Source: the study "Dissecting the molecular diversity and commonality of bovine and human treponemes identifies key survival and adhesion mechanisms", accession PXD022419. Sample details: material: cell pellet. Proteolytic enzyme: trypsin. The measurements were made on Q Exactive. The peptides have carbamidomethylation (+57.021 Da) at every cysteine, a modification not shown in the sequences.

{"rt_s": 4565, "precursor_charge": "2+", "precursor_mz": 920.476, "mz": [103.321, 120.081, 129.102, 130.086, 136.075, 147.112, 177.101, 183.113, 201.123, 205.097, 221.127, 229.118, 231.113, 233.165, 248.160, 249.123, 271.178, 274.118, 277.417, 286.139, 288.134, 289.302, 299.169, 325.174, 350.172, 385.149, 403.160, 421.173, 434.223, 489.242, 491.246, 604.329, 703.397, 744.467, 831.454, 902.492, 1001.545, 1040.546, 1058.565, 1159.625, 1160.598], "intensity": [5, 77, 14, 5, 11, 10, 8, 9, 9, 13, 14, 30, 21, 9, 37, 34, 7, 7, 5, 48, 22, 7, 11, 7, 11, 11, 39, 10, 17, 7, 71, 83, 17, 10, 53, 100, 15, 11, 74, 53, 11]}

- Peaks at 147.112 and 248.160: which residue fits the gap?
  Measured gap 101.048 versus residue mass 101.048: a match to threonine (T).

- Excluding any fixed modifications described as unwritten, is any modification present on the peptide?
  No modification to report.

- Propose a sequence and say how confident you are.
  IDGFTFTGVAGAVLGGETK
Probability: 0.99
Not ruled out: none found

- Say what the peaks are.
  120.081: Imm-F | 129.102: y1-H2O | 130.086: y1-NH3 | 147.112: y1 | 177.101: int GF-CO | 201.123: a2 | 205.097: int GF | 221.127: int FT-CO | 229.118: b2 | 231.113: int FT-H2O | 248.160: y2 | 249.123: int FT | 286.139: b3 | 299.169: int VAGA | 350.172: int TFT | 421.173: int DGFT | 434.223: y4 | 491.246: y5 | 604.329: y6 | 703.397: y7 | 831.454: y9 | 902.492: y10 | 1159.625: y13

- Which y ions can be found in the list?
  y1, y2, y4, y5, y6, y7, y9, y10 and y13.

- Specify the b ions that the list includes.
  b2 and b3.

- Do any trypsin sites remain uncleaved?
  No.